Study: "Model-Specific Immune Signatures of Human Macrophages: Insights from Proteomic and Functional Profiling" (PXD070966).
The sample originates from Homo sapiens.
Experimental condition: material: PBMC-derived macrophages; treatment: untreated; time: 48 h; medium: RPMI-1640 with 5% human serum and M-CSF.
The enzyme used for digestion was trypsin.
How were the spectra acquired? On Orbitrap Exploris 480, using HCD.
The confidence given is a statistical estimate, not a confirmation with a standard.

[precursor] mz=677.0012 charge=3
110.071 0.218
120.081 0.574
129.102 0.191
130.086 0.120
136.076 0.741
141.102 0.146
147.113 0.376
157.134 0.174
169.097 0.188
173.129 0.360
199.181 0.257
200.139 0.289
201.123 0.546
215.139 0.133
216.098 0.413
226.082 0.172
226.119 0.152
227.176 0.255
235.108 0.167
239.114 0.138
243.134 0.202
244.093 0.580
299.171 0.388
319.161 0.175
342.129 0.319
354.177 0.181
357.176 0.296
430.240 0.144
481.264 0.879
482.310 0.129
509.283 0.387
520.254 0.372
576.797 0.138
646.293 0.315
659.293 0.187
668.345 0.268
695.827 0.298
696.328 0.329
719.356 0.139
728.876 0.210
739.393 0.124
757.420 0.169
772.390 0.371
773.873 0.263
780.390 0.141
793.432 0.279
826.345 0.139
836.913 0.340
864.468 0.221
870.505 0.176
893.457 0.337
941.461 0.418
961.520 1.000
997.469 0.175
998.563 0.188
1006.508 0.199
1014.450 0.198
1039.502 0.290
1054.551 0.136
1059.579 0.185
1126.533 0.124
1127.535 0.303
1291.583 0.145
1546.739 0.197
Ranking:
1. NELESYAYSLK[Carbamidomethyl]NQIGDK - 70%
Ions assigned: 136.08: immonium Y; 244.09: b2; 216.10: a2; 299.17: int(QIG); 147.11: y1; 772.39: y13++; 836.91: y14++; 893.46: y15++; 357.18: b3; 728.88: y12++; 129.10: y1-H2O; 1059.58: y9; 319.16: y3; 226.08: b2-H2O; 430.24: y7++; 130.09: y1-NH3